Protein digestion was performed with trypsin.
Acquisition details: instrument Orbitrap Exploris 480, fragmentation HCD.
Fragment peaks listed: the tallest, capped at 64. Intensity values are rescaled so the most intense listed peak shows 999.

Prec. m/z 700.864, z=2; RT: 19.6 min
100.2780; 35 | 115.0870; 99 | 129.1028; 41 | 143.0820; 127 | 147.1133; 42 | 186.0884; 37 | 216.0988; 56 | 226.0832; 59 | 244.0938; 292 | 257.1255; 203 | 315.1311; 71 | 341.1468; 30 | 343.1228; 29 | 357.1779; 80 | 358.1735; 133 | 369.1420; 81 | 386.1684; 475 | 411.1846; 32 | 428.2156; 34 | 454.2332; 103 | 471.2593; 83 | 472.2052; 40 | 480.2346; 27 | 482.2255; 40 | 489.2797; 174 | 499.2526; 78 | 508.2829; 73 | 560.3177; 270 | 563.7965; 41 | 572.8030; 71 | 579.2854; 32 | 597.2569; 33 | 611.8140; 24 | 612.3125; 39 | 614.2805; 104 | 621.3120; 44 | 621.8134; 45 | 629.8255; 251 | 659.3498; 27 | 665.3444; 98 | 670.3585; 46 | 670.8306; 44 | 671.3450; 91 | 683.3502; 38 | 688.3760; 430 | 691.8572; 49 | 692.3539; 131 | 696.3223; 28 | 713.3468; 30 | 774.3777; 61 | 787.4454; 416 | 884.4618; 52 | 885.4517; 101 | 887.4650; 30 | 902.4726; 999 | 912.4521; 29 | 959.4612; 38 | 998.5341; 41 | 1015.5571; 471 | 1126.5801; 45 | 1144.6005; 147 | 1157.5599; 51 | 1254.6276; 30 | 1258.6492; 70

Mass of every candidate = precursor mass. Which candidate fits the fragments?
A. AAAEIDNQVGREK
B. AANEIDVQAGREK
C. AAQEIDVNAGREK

Chosen: B (AANEIDVQAGREK).

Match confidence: confident, 99%
Assigned peaks: a(2) 115.0870; y(1)-H2O 129.1028; b(2) 143.0820; y(1) 147.1133; int(AN) 186.0884; int(NE-CO) 216.0988; int(NE-H2O) 226.0832; int(NE) 244.0938; b(3) 257.1255; int(ANE) 315.1311; int(NEI) 357.1779; a(4) 358.1735; b(4)-NH3 369.1420; b(4) 386.1684; int(ANEI) 428.2156; a(5) 471.2593; int(NEID) 472.2052; b(5)-NH3 482.2255; y(4) 489.2797; b(5) 499.2526; y(9) 2+ 508.2829; y(5) 560.3177; y(10)-H2O 2+ 563.7965; y(10) 2+ 572.8030; b(6)-NH3 597.2569; b(6) 614.2805; y(11)-NH3 2+ 621.3120; y(11)-NH3 2+ M+1 621.8134; y(11) 2+ 629.8255; y(12) 2+ 665.3444; y(6)-NH3 671.3450; y(6) 688.3760; parent-H2O 2+ 691.8572; parent-NH3 2+ 692.3539; b(7)-NH3 696.3223; b(7) 713.3468; y(7) 787.4454; y(8)-H2O 884.4618; y(8)-NH3 885.4517; y(8) 902.4726; b(9) 912.4521; y(9)-NH3 998.5341; y(9) 1015.5571; y(10)-H2O 1126.5801; y(10) 1144.6005; y(11) 1258.6492